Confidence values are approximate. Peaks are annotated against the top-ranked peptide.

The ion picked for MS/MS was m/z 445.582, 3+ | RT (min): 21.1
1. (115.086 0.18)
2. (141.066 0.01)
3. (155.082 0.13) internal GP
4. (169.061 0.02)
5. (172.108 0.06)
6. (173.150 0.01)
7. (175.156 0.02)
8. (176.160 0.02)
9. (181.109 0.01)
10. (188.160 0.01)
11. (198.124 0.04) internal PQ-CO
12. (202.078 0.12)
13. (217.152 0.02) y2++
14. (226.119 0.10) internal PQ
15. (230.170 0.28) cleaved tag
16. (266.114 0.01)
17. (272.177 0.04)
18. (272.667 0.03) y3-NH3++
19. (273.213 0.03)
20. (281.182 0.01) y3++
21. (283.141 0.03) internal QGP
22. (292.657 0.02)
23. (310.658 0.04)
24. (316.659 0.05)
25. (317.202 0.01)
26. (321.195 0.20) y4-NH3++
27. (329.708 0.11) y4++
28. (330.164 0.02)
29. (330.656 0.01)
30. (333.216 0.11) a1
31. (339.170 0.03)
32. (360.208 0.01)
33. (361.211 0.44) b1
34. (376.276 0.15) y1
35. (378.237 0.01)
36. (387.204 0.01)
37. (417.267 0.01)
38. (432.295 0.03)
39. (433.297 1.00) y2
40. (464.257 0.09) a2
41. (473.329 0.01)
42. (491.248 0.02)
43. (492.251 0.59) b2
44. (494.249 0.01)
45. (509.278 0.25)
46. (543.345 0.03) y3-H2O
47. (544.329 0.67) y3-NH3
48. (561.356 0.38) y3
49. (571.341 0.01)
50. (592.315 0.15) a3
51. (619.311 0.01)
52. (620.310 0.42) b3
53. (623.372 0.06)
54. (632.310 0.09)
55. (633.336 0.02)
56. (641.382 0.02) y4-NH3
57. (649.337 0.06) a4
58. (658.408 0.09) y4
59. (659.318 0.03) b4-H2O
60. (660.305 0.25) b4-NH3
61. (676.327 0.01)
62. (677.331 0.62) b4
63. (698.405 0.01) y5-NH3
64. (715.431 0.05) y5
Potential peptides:
1) [+229.1629]-MMQGPQGK[+229.1629] | very strong
Explained intensity: 82%
Measured neutral mass: 1333.724 Da
Order not shown by the fragments: none

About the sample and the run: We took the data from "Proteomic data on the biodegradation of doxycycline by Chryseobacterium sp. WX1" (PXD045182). The sample under study is from Chryseobacterium sp. P567. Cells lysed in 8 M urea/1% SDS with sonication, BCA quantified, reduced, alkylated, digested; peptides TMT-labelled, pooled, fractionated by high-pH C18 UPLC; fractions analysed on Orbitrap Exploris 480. Conditions of this sample: strain: WX1; material: cells; time: 24 h; medium: doxycycline degradation medium. Digested with trypsin. These are HCD spectra acquired on Orbitrap Exploris 480.